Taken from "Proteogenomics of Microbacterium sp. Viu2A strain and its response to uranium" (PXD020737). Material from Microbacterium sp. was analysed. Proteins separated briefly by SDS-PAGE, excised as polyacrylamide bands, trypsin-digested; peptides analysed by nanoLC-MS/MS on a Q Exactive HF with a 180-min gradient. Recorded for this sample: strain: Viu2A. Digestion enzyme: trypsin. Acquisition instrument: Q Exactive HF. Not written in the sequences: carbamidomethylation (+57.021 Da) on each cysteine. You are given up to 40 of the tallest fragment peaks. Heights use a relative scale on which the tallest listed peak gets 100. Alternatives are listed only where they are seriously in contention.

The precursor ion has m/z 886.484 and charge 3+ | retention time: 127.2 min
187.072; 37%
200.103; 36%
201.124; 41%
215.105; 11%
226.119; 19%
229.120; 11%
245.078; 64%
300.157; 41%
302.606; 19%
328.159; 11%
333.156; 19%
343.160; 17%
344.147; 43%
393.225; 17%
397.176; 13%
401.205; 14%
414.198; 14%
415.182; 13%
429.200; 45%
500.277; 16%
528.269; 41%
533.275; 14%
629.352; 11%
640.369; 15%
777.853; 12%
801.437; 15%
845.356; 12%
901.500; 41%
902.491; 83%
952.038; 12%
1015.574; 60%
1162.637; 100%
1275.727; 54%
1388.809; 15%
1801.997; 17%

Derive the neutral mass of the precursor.
The value is 2656.430 Da, the product of (m/z − 1.00728) and 3.

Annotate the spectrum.
393.225 (y3 +FAR), 629.352 (y5 +HV), 801.437 (y7 +TA), 902.491 (y8 +T), 1015.574 (y9 +I), 1162.637 (y10 +F), 1275.727 (y11 +L), 1388.809 (y12 +L), 1801.997 (y17), 901.500 (y17(2+)), 952.038 (y18(2+) +T), 300.157 (b3 +ALD), 429.200 (b4 +E), 528.269 (b5 +V), 401.205 (a4), 500.277 (a5), 201.124 (LD-28 internal), 226.119 (PGA internal), 229.120 (LD internal), 245.078 (DE internal), 344.147 (DEV internal), 414.198 (PGAST internal)

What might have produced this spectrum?
ALDEVVQTPGASTLLFITTAHVFAR (prob. 0.98)

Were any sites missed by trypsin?
The peptide contains none.

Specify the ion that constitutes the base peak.
What appears at m/z 1162.637 is y10, namely the last 10 residues (FITTAHVFAR), charge 1+.

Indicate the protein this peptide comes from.
Acyl-CoA synthetase (PWF71_06360, A0AAJ5VDP3, Microbacterium maritypicum), residues 213 to 237 (other genes whose proteins hold it: 1).